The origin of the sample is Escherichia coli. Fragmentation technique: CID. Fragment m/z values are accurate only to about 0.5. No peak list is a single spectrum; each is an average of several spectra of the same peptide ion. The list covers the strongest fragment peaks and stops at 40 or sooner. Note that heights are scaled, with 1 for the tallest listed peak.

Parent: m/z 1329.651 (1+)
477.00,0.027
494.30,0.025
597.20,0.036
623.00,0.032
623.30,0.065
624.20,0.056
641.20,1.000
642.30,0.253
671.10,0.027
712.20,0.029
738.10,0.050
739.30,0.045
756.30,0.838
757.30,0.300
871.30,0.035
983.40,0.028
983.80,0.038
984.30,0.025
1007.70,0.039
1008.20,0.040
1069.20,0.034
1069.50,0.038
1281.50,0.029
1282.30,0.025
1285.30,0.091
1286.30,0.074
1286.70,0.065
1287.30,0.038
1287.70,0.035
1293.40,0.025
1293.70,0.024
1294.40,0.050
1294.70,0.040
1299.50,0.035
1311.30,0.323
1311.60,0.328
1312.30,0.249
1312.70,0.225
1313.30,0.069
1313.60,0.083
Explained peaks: 641.20 (y(5)), 642.30 (y(5) M+1), 756.30 (y(6)), 757.30 (y(6) M+1), 1311.60 (precursor-H2O)
Top candidate: FLVVDDFSTMR
How sure: near certain
Chemical formula: C60H92N14O18S; Backbone bonds with an ion: 2 of 10; Taxon: Escherichia coli; Residues whose order the peaks leave open: F1-D5, F7-R11